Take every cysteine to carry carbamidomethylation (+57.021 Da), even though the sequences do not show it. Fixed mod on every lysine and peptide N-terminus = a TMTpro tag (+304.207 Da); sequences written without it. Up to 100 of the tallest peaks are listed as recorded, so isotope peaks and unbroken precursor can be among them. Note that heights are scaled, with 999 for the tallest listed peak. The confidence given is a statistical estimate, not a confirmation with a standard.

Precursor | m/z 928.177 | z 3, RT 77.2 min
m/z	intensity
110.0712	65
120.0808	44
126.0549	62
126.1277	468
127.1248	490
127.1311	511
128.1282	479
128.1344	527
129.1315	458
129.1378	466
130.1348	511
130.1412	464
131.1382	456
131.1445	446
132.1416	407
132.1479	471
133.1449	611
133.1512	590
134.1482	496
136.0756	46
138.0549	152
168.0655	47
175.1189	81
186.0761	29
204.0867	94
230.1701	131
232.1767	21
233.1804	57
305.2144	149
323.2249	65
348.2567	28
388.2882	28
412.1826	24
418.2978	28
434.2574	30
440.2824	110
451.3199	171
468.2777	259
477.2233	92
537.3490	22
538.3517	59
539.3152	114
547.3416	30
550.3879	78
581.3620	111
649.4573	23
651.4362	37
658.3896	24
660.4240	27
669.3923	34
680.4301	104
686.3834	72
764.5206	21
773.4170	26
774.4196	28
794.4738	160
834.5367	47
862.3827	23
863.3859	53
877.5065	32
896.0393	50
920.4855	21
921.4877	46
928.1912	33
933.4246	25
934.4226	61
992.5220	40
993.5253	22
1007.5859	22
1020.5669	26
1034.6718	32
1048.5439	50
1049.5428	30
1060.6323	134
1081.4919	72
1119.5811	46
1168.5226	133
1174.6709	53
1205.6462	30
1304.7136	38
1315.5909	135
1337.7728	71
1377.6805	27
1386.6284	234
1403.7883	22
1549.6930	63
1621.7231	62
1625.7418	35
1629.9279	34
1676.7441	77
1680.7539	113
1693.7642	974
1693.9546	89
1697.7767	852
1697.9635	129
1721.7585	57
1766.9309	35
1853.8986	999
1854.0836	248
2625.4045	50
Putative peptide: LVQAQYWHDPIKEEVYR
Conf.: fairly high
PTMs: only the fixed ones
Elemental formula: C117[13C]14H198N28[15N]4O34
Calculated mass: 2781.5099 Da
Share of listed intensity explained: 52%
Species: Rattus norvegicus
Measured neutral mass: 2781.509 Da
Residues the ladder does not order: V2-Y6, W7-D9, P10-Y16
Identified fragments: 133.1449 reporter ion, 133.1512 reporter ion, 128.1344 reporter ion, 127.1311 reporter ion, 130.1348 reporter ion, 134.1482 reporter ion, 127.1248 reporter ion, 128.1282 reporter ion, 132.1479 reporter ion, 126.1277 reporter ion, 129.1378 reporter ion, 130.1412 reporter ion, 129.1315 reporter ion, 131.1382 reporter ion, 131.1445 reporter ion, 132.1416 reporter ion, 305.2144 tag ion, 175.1189 y1, 1337.7728 y8, 110.0712 H immonium, 136.0756 Y immonium, 1304.7136 b16++, 669.3923 y8++, 418.2978 b1, 1007.5859 b6

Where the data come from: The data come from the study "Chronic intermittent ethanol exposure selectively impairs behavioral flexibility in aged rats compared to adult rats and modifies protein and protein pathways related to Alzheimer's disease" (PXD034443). Species of origin: Rattus norvegicus. Experimental condition: material: hippocampus; time: young adult (8 weeks old at start); tmt mix: ethanol gavage and water gavage rats; fraction: 8. Proteolysis: trypsin. Spectrometer: Q Exactive HF.